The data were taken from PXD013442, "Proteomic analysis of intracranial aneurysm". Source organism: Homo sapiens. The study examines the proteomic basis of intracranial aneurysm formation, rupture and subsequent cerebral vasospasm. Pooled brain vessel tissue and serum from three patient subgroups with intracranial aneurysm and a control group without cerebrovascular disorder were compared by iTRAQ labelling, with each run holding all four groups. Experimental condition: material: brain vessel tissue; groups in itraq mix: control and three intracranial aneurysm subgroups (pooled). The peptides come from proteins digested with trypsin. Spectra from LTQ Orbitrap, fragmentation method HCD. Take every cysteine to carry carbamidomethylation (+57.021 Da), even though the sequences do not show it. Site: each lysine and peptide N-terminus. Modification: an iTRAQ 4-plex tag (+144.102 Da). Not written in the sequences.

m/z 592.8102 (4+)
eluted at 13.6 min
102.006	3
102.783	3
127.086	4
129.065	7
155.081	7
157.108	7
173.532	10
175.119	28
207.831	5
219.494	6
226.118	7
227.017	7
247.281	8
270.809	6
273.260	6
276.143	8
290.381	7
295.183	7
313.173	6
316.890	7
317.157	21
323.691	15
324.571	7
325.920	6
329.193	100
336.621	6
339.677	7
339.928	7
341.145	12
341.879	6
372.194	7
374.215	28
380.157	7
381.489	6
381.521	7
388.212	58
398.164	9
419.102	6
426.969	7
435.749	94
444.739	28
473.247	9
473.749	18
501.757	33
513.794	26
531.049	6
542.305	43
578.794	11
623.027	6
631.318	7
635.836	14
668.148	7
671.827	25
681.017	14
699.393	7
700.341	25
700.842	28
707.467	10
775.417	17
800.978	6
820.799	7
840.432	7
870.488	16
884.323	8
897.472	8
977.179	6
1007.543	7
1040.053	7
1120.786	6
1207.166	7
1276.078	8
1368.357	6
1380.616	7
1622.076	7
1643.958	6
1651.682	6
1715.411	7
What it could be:
* GDKGEP(+15.99)GGPGADGVPGKDGPR - 0.90
Theoretical neutral mass: 2367.2144 Da
Mass error: -1.1 ppm
Source protein: Collagen alpha-1(III) chain (COL3A1, P02461)
Taxon: Homo sapiens
Marked peaks: 175.119 = y1, 329.193 = y3, 870.488 = y7, 435.749 = y7++, 513.794 = y9++, 317.157 = b2, 295.183 = b3++, 323.691 = b4++, 775.417 = b5, 388.212 = b5++, 444.739 = b6++, 473.247 = b7++, 501.757 = b8++, 578.794 = b10++, 671.827 = b12++, 700.341 = b13++, 157.108 = y1-H2O, 699.393 = y5-NH3, 127.086 = internal GP-CO, 129.065 = internal GA, 155.081 = internal GP, 226.118 = internal PGA, 341.145 = internal PGAD, 398.164 = internal PGADG, 542.305 = internal PGKD, 700.842 = b13++ 13C